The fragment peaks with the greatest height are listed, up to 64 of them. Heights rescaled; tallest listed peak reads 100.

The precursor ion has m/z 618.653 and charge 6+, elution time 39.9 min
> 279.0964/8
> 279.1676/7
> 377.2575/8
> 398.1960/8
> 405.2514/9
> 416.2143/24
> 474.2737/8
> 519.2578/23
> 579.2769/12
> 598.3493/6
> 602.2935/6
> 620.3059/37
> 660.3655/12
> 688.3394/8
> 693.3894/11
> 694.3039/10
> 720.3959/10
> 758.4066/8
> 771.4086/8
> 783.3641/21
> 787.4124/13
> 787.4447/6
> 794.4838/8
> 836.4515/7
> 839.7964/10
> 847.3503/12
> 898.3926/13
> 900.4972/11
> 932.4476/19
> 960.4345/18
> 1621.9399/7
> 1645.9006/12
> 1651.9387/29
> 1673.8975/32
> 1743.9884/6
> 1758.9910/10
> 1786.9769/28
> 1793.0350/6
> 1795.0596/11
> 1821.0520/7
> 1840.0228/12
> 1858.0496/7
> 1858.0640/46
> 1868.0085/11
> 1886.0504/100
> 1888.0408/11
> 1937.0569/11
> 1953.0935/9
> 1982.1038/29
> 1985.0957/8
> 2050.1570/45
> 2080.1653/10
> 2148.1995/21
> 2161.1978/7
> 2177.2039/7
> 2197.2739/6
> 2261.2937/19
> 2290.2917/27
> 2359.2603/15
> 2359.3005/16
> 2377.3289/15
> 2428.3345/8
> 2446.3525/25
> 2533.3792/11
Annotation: y4 = 519.2578 | y5 = 620.3059 | y6 = 783.3641 | y7 = 898.3926 | b6 = 688.3394 | b7 = 787.4124 | b8 = 900.4972 | b14 = 1651.9387 | b16 = 1886.0504 | b18 = 2080.1653 | b19 = 2177.2039 | b20 = 2290.2917 | b21 = 2377.3289 | y5-18 = 602.2935 | b21-18 = 2359.3005 | b22-18 = 2446.3525 | b23-18 = 2533.3792 | a16 = 1858.0496 | int PPPI = 405.2514 | int TDKA = 416.2143
Top candidate: VIGRDM[+15.9949]VIYPKLIHPHPPPISSSEEDYTDKAW (confidence 90%)
Mods: oxidation on M6; Monoisotopic mass: 3705.8501 Da; Bonds covered: 13 of 31

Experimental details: The sample was sourced from Arabidopsis thaliana. The proteins were cleaved with chymotrypsin.